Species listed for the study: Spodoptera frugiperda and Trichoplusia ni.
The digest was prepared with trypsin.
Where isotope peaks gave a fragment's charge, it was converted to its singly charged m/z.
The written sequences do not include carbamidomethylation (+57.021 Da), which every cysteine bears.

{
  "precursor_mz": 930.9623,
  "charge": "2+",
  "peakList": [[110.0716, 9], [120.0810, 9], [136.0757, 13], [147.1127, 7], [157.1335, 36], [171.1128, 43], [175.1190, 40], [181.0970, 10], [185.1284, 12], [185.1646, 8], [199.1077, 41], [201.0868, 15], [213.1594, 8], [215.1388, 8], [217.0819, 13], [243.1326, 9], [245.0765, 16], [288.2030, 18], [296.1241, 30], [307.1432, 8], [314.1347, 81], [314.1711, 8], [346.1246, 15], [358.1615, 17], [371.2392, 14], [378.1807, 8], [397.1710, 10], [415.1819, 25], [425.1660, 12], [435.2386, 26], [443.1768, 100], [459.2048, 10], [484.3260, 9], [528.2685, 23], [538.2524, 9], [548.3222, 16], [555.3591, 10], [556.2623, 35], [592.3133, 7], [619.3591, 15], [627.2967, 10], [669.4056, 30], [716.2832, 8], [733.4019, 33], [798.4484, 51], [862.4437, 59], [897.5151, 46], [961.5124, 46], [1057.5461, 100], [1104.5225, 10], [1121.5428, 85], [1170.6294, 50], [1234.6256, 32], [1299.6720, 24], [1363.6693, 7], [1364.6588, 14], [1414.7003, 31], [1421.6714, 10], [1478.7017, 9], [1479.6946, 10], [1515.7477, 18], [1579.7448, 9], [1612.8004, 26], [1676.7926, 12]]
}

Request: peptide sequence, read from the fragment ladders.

Given a precursor m/z of 930.9623 and a charge of 2+, the neutral mass equals 1859.910 Da.

y ladder, starting at 19.018 for water plus a proton, read from the C-terminus:
y1 175.1190: +156.1012 = R
y2 288.2030: +113.0840 = L/I
y3 435.2386: +147.0356 = M(+15.99)
y4 548.3222: +113.0836 = L/I
y5 619.3591: +71.0369 = A
y6 733.4019: +114.0428 = N
y7 862.4437: +129.0418 = E
y8 961.5124: +99.0687 = V
y9 1121.5428: +160.0304 = C(+57.02)
y10 1234.6256: +113.0828 = L/I
y11 1363.6693: +129.0437 = E
y12 1478.7017: +115.0324 = D
y13 1579.7448: +101.0431 = T
y14 1676.7926: +97.0478 = P
Intact peptide (MH+) less the final y ion: 184.12 = a mass that would fit A + L/I

b ladder as read from the N-terminus, with a proton (1.007) as the base:
b2 185.1284: +184.1211 = a mass that would fit A + L/I
b ion 627.2967: +442.1683 = residues not identified by this step

That gives <gap 184.1211>PTDELCVENALM(+15.99)LR; these steps do not settle the rest. L is written for L/I.

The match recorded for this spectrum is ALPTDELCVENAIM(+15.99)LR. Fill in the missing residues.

AL weighs 184.121, for the gap of 184.1211.
Calculated mass 1859.912 Da; observed 1859.910 Da.

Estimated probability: 99%
Matched peaks: 157.13 a_2, 175.12 y_1, 185.13 b_2, 288.20 y_2, 296.12 int(PTD-H2O), 314.13 int(PTD), 346.12 int(TDE), 358.16 int(DEL), 371.24 y_3-CH4SO, 435.24 y_3, 443.18 int(PTDE), 459.20 int(TDEL), 484.33 y_4-CH4SO, 548.32 y_4, 555.36 y_5-CH4SO, 556.26 int(PTDEL), 619.36 y_5, 627.30 b_6, 669.41 y_6-CH4SO, 733.40 y_6, 798.45 y_7-CH4SO, 862.44 y_7, 897.52 y_8-CH4SO, 961.51 y_8, 1057.55 y_9-CH4SO, 1104.52 y_9-NH3, 1121.54 y_9, 1170.63 y_10-CH4SO, 1234.63 y_10, 1299.67 y_11-CH4SO, 1363.67 y_11, 1414.70 y_12-CH4SO, 1478.70 y_12, 1479.69 y_12 13C, 1515.75 y_13-CH4SO, 1579.74 y_13, 1612.80 y_14-CH4SO, 1676.79 y_14